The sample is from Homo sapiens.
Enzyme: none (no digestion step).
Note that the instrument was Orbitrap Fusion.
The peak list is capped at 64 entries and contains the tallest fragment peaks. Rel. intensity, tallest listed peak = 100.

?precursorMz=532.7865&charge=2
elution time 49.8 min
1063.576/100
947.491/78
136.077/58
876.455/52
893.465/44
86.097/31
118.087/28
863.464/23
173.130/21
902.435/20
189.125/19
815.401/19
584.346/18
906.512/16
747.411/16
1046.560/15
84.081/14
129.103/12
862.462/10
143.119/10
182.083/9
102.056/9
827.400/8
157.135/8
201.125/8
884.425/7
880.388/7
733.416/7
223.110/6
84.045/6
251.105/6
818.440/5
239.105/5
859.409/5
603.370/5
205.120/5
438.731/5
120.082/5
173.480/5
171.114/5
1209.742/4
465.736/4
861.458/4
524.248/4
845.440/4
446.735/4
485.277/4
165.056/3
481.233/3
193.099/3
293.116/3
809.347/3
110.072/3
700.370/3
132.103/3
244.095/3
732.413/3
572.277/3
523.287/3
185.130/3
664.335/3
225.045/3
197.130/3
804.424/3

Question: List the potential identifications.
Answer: KLNEVYEAV (99%)

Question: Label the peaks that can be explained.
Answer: 118.087 (y1), 189.125 (y2), 481.233 (y4), 485.277 (b4), 584.346 (b5), 747.411 (b6), 876.455 (b7), 438.731 (b7(2+)), 947.491 (b8), 171.114 (y2-H2O), 465.736 (b8-NH3(2+)), 84.045 (E-H2O immonium), 84.081 (K-NH3 immonium), 86.097 (L/I immonium), 102.056 (E immonium), 136.077 (Y immonium)
Likely also present: YSDKYGLGY, charge 2, m/z 533.25; its peaks: 182.083 (y1), 239.105 (y2), 251.105 (b2), 572.277 (y5), 700.370 (y6), 815.401 (y7), 827.400 (b7), 884.425 (b8), 902.435 (y8)